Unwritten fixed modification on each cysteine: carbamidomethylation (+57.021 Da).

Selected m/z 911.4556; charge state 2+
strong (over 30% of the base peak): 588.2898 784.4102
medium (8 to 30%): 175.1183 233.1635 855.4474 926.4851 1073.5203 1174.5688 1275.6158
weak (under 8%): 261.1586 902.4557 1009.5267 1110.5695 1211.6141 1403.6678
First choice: FLGTGATTM(+15.99)AAPVPGCVR, probability 0.99
PTMs: oxidation on M9
Formula: C78H128N22O24S2
Calculated mass: 1820.8913 Da
Error: +2.9 ppm
Explained intensity: 98%
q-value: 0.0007
Measured neutral mass: 1820.897 Da
Order not shown by the fragments: F1-L2, G3-T4, G5-A6, P12-V13, P14-V17
Identified fragments:
ion	m/z
y1	175.1183
a2	233.1635
b2	261.1586
y5	588.2898
y7	784.4102
y8	855.4474
y9	926.4851
y10-CH4SO	1009.5267
y10	1073.5203
y11-CH4SO	1110.5695
y11	1174.5688
y12-CH4SO	1211.6141
y12	1275.6158
y14	1403.6678

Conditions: Proteins were subjected to digestion with trypsin. Data acquired on Q Exactive HF.